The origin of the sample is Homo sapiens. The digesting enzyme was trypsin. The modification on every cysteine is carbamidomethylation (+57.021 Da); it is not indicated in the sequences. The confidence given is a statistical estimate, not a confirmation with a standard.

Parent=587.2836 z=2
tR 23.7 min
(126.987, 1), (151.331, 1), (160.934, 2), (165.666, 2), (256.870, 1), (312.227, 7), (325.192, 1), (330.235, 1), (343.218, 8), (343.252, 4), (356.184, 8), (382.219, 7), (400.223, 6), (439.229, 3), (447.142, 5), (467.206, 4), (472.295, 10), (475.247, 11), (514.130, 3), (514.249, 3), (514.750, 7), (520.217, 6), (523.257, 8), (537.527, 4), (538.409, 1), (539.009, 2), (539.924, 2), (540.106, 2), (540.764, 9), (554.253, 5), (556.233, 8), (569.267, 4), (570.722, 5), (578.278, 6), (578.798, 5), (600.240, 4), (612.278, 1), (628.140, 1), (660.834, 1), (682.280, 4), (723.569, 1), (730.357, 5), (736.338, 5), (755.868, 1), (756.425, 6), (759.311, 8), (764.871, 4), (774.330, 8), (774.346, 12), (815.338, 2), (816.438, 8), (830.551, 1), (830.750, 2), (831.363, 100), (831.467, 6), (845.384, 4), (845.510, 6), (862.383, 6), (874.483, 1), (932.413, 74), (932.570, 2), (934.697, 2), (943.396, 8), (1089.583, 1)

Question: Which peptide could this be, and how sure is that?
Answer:
1. GALTGGYYDTR 99%

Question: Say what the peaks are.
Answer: 831.363 y7 | 932.413 y8 | 774.346 y6 | 523.257 y9++ | 400.223 b5 | 578.278 precursor-H2O++ | 554.253 y4 | 439.229 b6-H2O | 514.249 y9-H2O++ | 325.192 b4-H2O